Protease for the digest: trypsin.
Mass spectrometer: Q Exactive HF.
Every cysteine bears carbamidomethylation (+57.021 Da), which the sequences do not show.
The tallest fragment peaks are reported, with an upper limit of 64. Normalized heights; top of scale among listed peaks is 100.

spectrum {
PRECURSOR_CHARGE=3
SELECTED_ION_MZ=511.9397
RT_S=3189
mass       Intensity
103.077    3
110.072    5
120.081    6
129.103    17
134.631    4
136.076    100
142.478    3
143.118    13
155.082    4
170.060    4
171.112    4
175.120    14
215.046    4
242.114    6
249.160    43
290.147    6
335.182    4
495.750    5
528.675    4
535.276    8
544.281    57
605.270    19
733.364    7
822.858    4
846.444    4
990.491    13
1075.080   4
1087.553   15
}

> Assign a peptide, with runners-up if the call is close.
{"YLGLPGSLKWEDR": 0.99}

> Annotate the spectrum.
- Imm-Y, 136.076
- internal LG-CO, 143.118
- internal PG, 155.082
- internal LG, 171.112
- y1+, 175.120
- internal PGS, 242.114
- a2+, 249.160
- y2+, 290.147
- y8++, 495.750
- y9-H2O++, 535.276
- y9++, 544.281
- y4+, 605.270
- y5+, 733.364
- y6+, 846.444
- y8+, 990.491
- y9+, 1087.553

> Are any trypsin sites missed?
Cleavage was missed after K9, for a total of 1.

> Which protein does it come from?
Mannosyl-oligosaccharide glucosidase (MOGS, Q13724), residues 297 to 309.

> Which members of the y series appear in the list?
y1, y2, y4, y5, y6, y8 and y9.

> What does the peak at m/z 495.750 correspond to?
mz=495.750; ion=y8++; description=the last 8 residues (GSLKWEDR), charge 2+